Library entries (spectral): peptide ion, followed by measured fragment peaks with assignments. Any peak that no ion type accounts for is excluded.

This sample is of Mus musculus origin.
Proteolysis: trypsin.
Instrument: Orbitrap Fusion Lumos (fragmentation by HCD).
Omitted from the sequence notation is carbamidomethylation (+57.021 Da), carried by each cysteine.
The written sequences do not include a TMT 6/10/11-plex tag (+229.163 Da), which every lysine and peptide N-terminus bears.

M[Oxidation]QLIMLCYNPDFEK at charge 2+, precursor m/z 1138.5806
1771.894 : 4 "y12"
1658.811 : 10 "y11"
1560.773 : 7 "b11-CH4SO"
1545.726 : 24 "y10"
1414.686 : 20 "y9"
1348.694 : 23 "b9-CH4SO"
1301.603 : 27 "y8"
1234.652 : 11 "b8-CH4SO"
1141.572 : 17 "y7"
1135.585 : 3 "b7"
1106.580 : 44 "prec-CH4SO++"
1071.588 : 22 "b7-CH4SO"
978.509 : 26 "y6"
975.556 : 6 "b6"
961.482 : 7 "y6-NH3"
911.558 : 35 "b6-CH4SO"
864.466 : 100 "y5"
862.472 : 12 "b5"
846.455 : 7 "y5-H2O"
798.474 : 64 "b5-CH4SO"
767.413 : 7 "y4"
750.386 : 4 "y4-NH3"
731.432 : 15 "b4"
703.437 : 3 "a4"
667.434 : 70 "b4-CH4SO"
652.387 : 71 "y3"
618.348 : 19 "b3"
590.354 : 8 "a3"
554.350 : 65 "b3-CH4SO"
505.318 : 19 "y2"
505.264 : 12 "b2"
489.198 : 3 "int. PDFE"
441.266 : 47 "b2-CH4SO"
438.144 : 4 "int. CYN"
377.206 : 9 "b1"
376.276 : 42 "y1"
230.170 : 70 "cleaved tag"
213.087 : 4 "int. PD"
P(correct): 99%